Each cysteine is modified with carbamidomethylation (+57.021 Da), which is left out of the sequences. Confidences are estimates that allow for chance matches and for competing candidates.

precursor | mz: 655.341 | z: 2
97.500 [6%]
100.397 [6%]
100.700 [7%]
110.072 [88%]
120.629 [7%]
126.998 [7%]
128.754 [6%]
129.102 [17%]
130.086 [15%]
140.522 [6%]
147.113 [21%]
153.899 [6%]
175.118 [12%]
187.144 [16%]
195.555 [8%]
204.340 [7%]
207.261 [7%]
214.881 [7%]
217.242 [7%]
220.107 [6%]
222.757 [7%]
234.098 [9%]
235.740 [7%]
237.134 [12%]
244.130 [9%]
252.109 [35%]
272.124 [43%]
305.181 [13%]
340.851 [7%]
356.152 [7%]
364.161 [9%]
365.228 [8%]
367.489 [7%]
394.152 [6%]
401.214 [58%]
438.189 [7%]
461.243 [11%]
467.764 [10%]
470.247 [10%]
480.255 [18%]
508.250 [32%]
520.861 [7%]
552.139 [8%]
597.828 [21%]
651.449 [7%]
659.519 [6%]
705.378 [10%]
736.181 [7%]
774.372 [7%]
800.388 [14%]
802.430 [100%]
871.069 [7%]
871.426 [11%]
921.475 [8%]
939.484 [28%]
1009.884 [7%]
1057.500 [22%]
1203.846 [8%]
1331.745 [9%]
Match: DGVVHPSLAESAK (confidence 99%)
Modified residues: none; Molecular formula: C56H92N16O20; Theoretical neutral mass: 1308.6674 Da; Precursor neutral mass: 1308.667 Da
Annotation:
97.500 [6%] unknown
100.397 [6%] unknown
100.700 [7%] unknown
110.072 [88%] imm(H)
120.629 [7%] unknown
126.998 [7%] unknown
128.754 [6%] unknown
129.102 [17%] y(1)-18
130.086 [15%] y(1)-17
140.522 [6%] unknown
147.113 [21%] y(1)
153.899 [6%] unknown
175.118 [12%] unknown
187.144 [16%] unknown
195.555 [8%] unknown
204.340 [7%] unknown
207.261 [7%] unknown
214.881 [7%] unknown
217.242 [7%] unknown
220.107 [6%] unknown
222.757 [7%] unknown
234.098 [9%] unknown
235.740 [7%] unknown
237.134 [12%] internal VH
244.130 [9%] a(3)
252.109 [35%] unknown
272.124 [43%] b(3)
305.181 [13%] y(3)
340.851 [7%] unknown
356.152 [7%] unknown
364.161 [9%] unknown
365.228 [8%] unknown
367.489 [7%] unknown
394.152 [6%] unknown
401.214 [58%] unknown
438.189 [7%] unknown
461.243 [11%] y(9)-18(2+)
467.764 [10%] unknown
470.247 [10%] y(9)(2+)
480.255 [18%] a(5)
508.250 [32%] b(5)
520.861 [7%] unknown
552.139 [8%] unknown
597.828 [21%] y(12)(2+)
651.449 [7%] unknown
659.519 [6%] unknown
705.378 [10%] y(7)
736.181 [7%] unknown
774.372 [7%] unknown
800.388 [14%] unknown
802.430 [100%] y(8)
871.069 [7%] unknown
871.426 [11%] unknown
921.475 [8%] y(9)-18
939.484 [28%] y(9)
1009.884 [7%] unknown
1057.500 [22%] unknown
1203.846 [8%] unknown
1331.745 [9%] unknown
Probably co-isolated: GGHWANAVDPER [z=2] - 175.118: y(1), 252.109: b(3), 401.214: y(3), 438.189: b(4), 800.388: y(7), 871.426: y(8), 1057.500: y(9)

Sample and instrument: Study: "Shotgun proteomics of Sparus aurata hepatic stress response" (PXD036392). The biological material was derived from Sparus aurata. Sample conditions: material: liver; trial: overcrowding; time: 54 days. Proteins were cut into peptides with trypsin. These spectra were measured on Q Exactive.